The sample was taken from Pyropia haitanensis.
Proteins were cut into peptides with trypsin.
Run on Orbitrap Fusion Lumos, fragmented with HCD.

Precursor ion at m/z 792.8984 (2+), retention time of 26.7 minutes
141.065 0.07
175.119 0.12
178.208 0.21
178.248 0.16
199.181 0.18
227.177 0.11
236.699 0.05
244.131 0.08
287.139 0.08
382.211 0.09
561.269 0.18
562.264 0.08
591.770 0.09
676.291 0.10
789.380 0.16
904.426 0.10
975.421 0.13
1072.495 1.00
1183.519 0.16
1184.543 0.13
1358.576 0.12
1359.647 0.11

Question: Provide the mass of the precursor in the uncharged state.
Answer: 1583.782 Da, obtained as 2 × (m/z − 1.00728).

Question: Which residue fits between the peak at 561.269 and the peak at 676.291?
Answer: Taking the difference yields 115.022, in agreement with aspartate (D), residue mass 115.027.

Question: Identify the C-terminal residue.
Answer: R, arginine.

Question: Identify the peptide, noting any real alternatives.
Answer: ILGTQPADIDAAEDR
Estimated confidence: 0.99

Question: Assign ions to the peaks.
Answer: y1 at 175.119; y5 at 561.269; y6 at 676.291; y7 at 789.380; y9 at 975.421; y10 at 1072.495; b2 at 227.177; y11-NH3 at 1183.519; y11-H2O++ at 591.770; a2 at 199.181

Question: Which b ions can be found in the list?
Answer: b2.

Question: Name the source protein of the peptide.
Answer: Uncharacterized protein (I4F81_009660, A0ACC3CA78, Pyropia yezoensis), residues 714 to 728.

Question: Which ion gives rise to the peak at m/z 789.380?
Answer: The peak at m/z 789.380 comes from y7, that is, the last 7 residues (IDAAEDR), charge 1+.